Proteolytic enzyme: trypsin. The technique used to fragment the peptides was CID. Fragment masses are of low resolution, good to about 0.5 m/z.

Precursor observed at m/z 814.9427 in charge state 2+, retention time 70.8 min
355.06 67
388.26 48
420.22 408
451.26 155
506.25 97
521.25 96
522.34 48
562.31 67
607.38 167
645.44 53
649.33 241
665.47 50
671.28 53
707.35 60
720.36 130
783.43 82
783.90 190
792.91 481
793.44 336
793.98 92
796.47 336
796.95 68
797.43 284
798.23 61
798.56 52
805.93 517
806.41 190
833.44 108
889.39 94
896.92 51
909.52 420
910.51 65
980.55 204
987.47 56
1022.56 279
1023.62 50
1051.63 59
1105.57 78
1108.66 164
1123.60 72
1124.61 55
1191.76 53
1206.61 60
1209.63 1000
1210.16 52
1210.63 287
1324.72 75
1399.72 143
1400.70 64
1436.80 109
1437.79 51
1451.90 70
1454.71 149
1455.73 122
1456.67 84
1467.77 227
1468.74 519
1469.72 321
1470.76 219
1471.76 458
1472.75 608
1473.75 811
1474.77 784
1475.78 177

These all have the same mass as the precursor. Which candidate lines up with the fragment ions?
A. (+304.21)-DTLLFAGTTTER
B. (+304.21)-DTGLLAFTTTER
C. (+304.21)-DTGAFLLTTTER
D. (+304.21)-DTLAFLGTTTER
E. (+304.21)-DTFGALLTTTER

Select C ((+304.21)-DTGAFLLTTTER). Matched b and y ion counts: 9 for A, 10 for B, 16 for C, 9 for D and 13 for E.

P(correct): 0.99
Peak identities:
y4	506.25
y5	607.38
y6	720.36
y7	833.44
y8	980.55
y9	1051.63
y10	1108.66
y11	1209.63
b1	420.22
b2	521.25
b4	649.33
b5	796.47
b6	909.52
b7	1022.56
b8	1123.60
b11	1454.71
y3-NH3	388.26
y11-H2O	1191.76
b8-H2O	1105.57
b9-H2O	1206.61
b11-H2O	1436.80
precursor-H2O^2+	805.93
b6 13C	910.51
b7 13C	1023.62
b8 13C	1124.61
b11 13C	1455.73